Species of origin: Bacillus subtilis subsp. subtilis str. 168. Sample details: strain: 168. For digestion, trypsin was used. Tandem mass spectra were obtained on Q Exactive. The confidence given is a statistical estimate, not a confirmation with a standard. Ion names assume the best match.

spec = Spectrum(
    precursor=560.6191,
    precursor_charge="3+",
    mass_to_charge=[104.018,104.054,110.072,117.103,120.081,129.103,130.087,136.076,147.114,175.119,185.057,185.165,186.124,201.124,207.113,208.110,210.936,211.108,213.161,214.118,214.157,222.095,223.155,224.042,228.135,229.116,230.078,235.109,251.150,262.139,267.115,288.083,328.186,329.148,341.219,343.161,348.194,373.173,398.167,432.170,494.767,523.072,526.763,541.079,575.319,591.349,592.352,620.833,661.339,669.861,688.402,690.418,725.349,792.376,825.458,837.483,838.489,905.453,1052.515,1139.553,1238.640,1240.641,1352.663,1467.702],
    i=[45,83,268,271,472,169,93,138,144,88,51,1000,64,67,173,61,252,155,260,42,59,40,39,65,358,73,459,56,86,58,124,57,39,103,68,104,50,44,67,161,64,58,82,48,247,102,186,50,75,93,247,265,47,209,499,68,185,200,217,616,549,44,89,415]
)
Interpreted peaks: [(147.114, "y1"), (262.139, "y2"), (661.339, "y5"), (792.376, "y6"), (905.453, "y7"), (1052.515, "y8"), (526.763, "y8^2+"), (1139.553, "y9"), (1238.640, "y10"), (1352.663, "y11"), (1467.702, "y12"), (213.161, "b2"), (328.186, "b3"), (129.103, "y1-18"), (130.087, "y1-17"), (373.173, "y3-18"), (725.349, "y12-18^2+"), (185.165, "a2"), (186.124, "int. NV-28"), (201.124, "int. LD-28"), (207.113, "int. SF-28"), (214.118, "int. NV"), (229.116, "int. LD"), (230.078, "int. DN"), (235.109, "int. SF"), (329.148, "int. DNV"), (343.161, "int. LDN"), (348.194, "int. SFI"), (104.054, "imm M"), (120.081, "imm F")]
Top hit: VLDNVSFIMNREDK - high
Modifications: none | Elemental formula: C72H118N20O24S | Monoisotopic mass: 1678.8349 Da | Precursor error: +0.4 ppm | Matched intensity: 57% | Bond coverage: 10 of 13 | Order taken from the database: V1-L2, N10-E12